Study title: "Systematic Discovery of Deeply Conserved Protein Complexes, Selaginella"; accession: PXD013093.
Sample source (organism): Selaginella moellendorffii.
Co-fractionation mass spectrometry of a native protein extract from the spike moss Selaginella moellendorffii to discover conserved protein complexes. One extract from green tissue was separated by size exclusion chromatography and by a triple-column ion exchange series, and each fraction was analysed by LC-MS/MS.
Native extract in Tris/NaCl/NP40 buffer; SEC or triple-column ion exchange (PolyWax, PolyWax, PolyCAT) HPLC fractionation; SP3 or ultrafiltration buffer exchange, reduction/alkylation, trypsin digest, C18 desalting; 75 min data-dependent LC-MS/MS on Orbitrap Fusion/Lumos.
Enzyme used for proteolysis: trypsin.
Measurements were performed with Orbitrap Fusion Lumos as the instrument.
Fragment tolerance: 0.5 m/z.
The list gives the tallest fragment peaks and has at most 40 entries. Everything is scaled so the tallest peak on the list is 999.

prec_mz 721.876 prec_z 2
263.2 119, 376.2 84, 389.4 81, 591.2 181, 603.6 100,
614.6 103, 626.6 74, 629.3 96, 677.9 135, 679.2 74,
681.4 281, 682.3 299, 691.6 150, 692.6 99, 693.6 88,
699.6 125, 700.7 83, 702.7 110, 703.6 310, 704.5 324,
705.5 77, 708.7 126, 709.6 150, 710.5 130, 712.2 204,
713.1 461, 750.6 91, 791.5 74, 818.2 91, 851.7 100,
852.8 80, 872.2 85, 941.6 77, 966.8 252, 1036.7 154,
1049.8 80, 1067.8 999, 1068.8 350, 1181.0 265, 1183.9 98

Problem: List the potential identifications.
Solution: DFITDTFTIELK
Chance of being right: 99%

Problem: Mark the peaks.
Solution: {"263.2": "b2", "389.4": "y3", "591.2": "y10++", "603.6": "y5", "713.1": "precursor-H2O++", "750.6": "y6", "851.7": "y7", "941.6": "b8", "966.8": "y8", "1036.7": "b9-H2O", "1049.8": "y9-H2O", "1067.8": "y9", "1068.8": "y9 13C", "1181.0": "y10"}

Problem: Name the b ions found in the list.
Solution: b2 and b8.

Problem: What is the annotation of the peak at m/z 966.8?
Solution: That peak, m/z 966.8, is y8: the last 8 residues (DTFTIELK), charge 1+.

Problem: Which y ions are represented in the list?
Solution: y3, y5, y6, y7, y8, y9 and y10.